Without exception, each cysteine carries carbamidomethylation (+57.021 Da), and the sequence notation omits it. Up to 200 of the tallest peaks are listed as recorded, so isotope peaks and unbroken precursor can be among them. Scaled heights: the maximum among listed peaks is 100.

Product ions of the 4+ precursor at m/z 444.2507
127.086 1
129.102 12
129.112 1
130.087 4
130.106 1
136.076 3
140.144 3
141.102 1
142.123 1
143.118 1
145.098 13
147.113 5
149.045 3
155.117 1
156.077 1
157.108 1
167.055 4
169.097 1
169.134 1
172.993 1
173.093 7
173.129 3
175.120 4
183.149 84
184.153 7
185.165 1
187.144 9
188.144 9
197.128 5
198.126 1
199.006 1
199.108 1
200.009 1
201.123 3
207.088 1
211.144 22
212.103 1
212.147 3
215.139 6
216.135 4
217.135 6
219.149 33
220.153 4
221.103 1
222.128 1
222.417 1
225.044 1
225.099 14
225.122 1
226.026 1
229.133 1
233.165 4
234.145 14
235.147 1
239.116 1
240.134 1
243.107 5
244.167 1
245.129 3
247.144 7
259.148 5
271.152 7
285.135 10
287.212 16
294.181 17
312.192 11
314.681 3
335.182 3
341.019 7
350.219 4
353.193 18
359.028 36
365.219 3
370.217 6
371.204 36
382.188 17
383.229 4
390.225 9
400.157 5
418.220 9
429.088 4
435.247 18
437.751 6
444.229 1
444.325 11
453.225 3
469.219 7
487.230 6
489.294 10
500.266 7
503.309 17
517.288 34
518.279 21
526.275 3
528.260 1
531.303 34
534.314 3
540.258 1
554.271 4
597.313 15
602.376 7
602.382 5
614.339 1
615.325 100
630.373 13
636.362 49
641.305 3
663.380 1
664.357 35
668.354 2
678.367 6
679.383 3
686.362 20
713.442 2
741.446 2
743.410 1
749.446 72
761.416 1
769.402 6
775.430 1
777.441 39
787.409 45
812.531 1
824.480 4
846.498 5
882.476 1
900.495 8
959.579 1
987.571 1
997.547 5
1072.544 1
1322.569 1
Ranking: {"FVNRFLPITAPFHSK": "99%"}
Molecular formula: C86H128N22O19; Theoretical neutral mass: 1772.9726 Da; Intensity explained: 75%; Bond coverage: 11 of 14; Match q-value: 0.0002
Peaks accounted for: 129.102 (y1-H2O); 129.112 (Imm-R); 130.087 (y1-NH3); 130.106 (y1-H2O isotope); 141.102 (internal-AP-CO); 145.098 (internal-TA-CO); 147.113 (y1); 169.097 (internal-AP); 173.093 (internal-TA); 183.149 (internal-LP-CO); 184.153 (internal-LP-CO isotope); 187.144 (internal-IT-CO); 197.128 (internal-IT-H2O); 207.088 (internal-HS-H2O); 211.144 (internal-LP); 212.147 (internal-LP isotope); 215.139 (internal-IT); 216.135 (y2-H2O); 217.135 (internal-PF-CO); 219.149 (a2); 220.153 (a2 isotope); 225.099 (internal-HS); 229.133 (b2-H2O); 234.145 (y2); 235.147 (y2 isotope); 245.129 (internal-PF); 247.144 (b2); 259.148 (b4++); 271.152 (internal-NR); 285.135 (internal-FH); 294.181 (internal-PIT-H2O); 312.192 (internal-PIT); 353.193 (y3-H2O); 370.217 (internal-VNR); 371.204 (y3); 382.188 (internal-PFH); 383.229 (internal-PITA); 418.220 (internal-NRF); 437.751 (b7++); 453.225 (internal-APFH); 469.219 (internal-PFHS); 489.294 (a4); 500.266 (b4-NH3); 517.288 (b4); 531.303 (internal-NRFL); 597.313 (y5-H2O); 615.325 (y5); 636.362 (a5); 664.357 (b5); 668.354 (y6-H2O); 686.362 (y6); 749.446 (a6); 769.402 (y7-H2O); 777.441 (b6); 787.409 (y7); 882.476 (y8-H2O); 900.495 (y8); 959.579 (a8); 987.571 (b8); 997.547 (y9)

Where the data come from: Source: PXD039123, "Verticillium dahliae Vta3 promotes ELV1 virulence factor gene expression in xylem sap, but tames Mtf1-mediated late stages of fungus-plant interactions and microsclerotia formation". The analysed material came from Verticillium dahliae JR2. Experimental condition: strain: JR2; material: mycelium; medium: potato dextrose medium; time: 5 days growth; extract: GFP-Trap pull-down eluate. The digest was prepared with trypsin. Instrument of acquisition: Q Exactive HF. Where isotope peaks gave a fragment's charge, it was converted to its singly charged m/z.